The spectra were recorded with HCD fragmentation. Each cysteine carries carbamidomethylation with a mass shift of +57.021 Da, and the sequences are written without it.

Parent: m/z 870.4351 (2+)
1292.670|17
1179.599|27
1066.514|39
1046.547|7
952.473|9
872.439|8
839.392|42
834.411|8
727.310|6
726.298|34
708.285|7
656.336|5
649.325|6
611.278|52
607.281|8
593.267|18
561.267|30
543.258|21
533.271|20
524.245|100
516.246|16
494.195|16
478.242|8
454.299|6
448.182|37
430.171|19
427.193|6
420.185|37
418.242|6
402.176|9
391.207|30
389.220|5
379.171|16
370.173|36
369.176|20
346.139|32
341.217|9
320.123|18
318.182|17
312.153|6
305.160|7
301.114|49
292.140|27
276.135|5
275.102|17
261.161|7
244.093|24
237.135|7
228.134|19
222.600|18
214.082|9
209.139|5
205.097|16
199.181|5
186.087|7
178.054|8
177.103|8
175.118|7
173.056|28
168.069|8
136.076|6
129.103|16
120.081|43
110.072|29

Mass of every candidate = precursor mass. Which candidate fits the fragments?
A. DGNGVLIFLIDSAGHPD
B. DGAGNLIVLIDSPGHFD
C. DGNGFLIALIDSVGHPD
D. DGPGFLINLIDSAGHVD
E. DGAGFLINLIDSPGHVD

E, namely DGAGFLINLIDSPGHVD.

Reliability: 99%
Interpreted peaks: 110.072 = Imm-H, 120.081 = Imm-F, 173.056 = b2+, 177.103 = int GF-CO, 186.087 = int GAG, 205.097 = int GF, 209.139 = int HV-CO, 228.134 = int IN, 237.135 = int HV, 244.093 = b3+, 261.161 = int FL, 276.135 = int AGF, 292.140 = int PGH, 301.114 = b4+, 318.182 = int GFL, 341.217 = int LIN, 370.173 = y3+, 379.171 = int SPGH, 389.220 = int AGFL, 391.207 = int PGHV, 420.185 = a5+, 427.193 = y4+, 430.171 = b5-H2O+, 448.182 = b5+, 454.299 = int LINL, 524.245 = y5+, 533.271 = a6+, 543.258 = b6-H2O+, 561.267 = b6+, 593.267 = y6-H2O+, 611.278 = y6+, 656.336 = b7-H2O+, 726.298 = y7+, 839.392 = y8+, 952.473 = y9+, 1066.514 = y10+, 1179.599 = y11+